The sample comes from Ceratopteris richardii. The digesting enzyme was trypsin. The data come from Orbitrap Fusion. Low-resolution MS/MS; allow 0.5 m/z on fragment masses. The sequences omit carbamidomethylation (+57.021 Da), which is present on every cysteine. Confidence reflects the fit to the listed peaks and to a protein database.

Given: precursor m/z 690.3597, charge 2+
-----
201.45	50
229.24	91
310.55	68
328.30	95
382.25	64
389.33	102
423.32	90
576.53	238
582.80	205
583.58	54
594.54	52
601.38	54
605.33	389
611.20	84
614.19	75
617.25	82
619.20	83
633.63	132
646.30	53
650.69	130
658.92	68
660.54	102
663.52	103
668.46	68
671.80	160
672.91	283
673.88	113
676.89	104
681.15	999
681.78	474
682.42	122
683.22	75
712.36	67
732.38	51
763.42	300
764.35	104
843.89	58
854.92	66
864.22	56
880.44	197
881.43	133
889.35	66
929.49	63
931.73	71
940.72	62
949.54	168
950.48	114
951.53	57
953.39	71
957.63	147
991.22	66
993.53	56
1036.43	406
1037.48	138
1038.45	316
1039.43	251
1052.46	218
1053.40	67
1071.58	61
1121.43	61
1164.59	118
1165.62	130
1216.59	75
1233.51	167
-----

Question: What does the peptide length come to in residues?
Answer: Residues: 12.

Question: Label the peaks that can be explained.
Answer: 382.25 is y6(2+), 423.32 is y3, 582.80 is y10(2+), 617.25 is b6, 633.63 is y11(2+), 681.15 is parent-H2O(2+), 712.36 is b7-H2O, 763.42 is y6, 764.35 is y6+i, 929.49 is a9, 949.54 is y8, 950.48 is y8+i, 957.63 is b9, 1036.43 is y9, 1037.48 is y9+i, 1052.46 is b10-H2O, 1164.59 is y10, 1216.59 is b11-NH3, 1233.51 is b11

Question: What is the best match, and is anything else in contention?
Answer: {"NTQSGEINILYK": "firm, 99%"}

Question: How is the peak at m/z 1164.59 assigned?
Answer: The peak at m/z 1164.59 is the ion y10, which here means the last 10 residues (QSGEINILYK), charge 1+.

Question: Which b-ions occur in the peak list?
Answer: b6, b9 and b11.